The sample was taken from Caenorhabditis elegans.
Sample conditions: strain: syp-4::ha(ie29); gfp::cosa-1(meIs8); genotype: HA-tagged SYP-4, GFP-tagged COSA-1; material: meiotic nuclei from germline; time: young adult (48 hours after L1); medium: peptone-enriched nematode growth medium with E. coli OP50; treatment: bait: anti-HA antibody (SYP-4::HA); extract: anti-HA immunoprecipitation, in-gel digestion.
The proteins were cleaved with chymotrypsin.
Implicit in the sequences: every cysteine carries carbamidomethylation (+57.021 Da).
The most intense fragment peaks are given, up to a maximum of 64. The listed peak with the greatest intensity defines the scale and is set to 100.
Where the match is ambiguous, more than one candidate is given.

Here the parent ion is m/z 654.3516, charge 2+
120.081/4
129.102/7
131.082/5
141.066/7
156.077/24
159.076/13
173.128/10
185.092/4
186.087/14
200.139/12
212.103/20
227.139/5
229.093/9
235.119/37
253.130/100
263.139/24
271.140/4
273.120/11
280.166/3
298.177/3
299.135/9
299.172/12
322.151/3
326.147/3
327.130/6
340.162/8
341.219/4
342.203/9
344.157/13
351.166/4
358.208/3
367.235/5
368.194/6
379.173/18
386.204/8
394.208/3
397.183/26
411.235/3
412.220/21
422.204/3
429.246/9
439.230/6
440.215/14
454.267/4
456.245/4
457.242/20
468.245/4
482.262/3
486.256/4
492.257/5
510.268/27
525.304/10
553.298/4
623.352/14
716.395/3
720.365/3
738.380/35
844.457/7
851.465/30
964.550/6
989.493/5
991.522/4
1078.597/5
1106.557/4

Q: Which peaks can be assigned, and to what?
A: y1+ +H = 156.077; y2+ +P = 253.130; y3+ +S = 340.162; y4+ +G = 397.183; y5+ +I = 510.268; y6+ +I = 623.352; y7+ +D = 738.380; y8+ +I = 851.465; y9+ +L = 964.550; y10+ +N = 1078.597; b2+ +AS = 159.076; b4+ +AN = 344.157; b5+ +L = 457.242; y2-H2O+ = 235.119; y3-H2O+ = 322.151; y4-H2O+ = 379.173; y5-H2O+ = 492.257; y7-H2O+ = 720.365; b2-H2O+ = 141.066; b3-H2O+ = 212.103; b4-H2O+ = 326.147; b4-NH3+ = 327.130; b5-H2O+ = 439.230; b5-NH3+ = 440.215; b6-NH3+ = 553.298; a2+ = 131.082; a5+ = 429.246; int(SP) = 185.092; int(AN) = 186.087; int(SAN) = 273.120; int(ANL) = 299.172; int(NLI) = 341.219; int(LID) = 342.203; int(SANL) = 386.204; int(NLID) = 456.245

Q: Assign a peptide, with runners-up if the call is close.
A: ASANLIDIIGSPH
Estimated probability: 99%

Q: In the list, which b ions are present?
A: b2, b4 and b5.

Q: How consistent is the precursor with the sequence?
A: Theoretical m/z = 654.3513, thus error = +0.4 ppm.